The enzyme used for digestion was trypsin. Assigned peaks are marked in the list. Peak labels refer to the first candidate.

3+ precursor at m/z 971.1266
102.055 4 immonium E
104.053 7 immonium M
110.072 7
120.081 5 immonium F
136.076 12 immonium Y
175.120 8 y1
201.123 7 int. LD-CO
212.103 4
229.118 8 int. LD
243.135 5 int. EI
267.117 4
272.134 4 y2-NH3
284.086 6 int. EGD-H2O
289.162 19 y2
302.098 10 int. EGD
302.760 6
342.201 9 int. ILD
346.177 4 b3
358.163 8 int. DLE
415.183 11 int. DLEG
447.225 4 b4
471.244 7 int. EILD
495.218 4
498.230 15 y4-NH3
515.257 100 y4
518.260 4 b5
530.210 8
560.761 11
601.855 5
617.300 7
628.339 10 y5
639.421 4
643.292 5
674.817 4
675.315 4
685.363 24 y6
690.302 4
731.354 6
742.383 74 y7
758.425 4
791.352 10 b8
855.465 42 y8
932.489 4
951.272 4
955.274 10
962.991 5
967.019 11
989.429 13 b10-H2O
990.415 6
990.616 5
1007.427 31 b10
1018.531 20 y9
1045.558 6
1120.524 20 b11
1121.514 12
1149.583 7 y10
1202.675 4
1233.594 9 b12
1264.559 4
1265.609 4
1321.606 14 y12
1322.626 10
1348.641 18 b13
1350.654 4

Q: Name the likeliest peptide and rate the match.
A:
1. TPFTASGESEILDLEGDMYLGGLPENR	99%

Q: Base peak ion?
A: The annotation at m/z 515.257 is y4, which stands for the last 4 residues (PENR), charge 1+.